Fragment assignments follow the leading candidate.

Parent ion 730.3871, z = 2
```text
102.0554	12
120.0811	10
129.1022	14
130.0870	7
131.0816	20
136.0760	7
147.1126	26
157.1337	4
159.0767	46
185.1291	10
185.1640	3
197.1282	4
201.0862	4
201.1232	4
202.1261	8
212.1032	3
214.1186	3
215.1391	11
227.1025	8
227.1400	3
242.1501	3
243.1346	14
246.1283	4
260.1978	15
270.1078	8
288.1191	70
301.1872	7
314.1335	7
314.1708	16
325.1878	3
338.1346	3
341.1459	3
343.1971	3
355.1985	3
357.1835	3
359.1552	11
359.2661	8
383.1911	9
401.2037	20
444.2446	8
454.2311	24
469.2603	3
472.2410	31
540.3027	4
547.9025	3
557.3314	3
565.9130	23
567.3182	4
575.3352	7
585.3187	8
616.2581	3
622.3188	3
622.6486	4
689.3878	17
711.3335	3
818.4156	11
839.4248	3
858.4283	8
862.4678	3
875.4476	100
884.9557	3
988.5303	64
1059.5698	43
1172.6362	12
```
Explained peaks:
- y1, 147.1126
- y2, 260.1978
- y3, 359.2661
- y5, 575.3352
- y6, 689.3878
- y8, 875.4476
- y9, 988.5303
- y10, 1059.5698
- b2, 159.0767
- b3, 288.1191
- b4, 401.2037
- b5, 472.2410
- b6, 585.3187
- y1-18, 129.1022
- y1-17, 130.0870
- y5-18, 557.3314
- y8-17, 858.4283
- b3-18, 270.1078
- b4-18, 383.1911
- b5-18, 454.2311
- b6-18, 567.3182
- a2, 131.0816
- a5, 444.2446
- int. LA-28, 157.1337
- int. LA, 185.1291
- int. AE, 201.0862
- int. EL-28, 215.1391
- int. ALG, 242.1501
- int. EL, 243.1346
- int. AEL, 314.1708
- E immonium, 102.0554
Match: SAELALGENSEVLK [99%]
Formula: C62H106N16O24 | Error: +2.1 ppm | Protein's organism: Homo sapiens | Residues the ladder does not order: S1-A2, G7-E8, S10-E11

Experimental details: The biological material was derived from Homo sapiens. Fragmentation mode: HCD.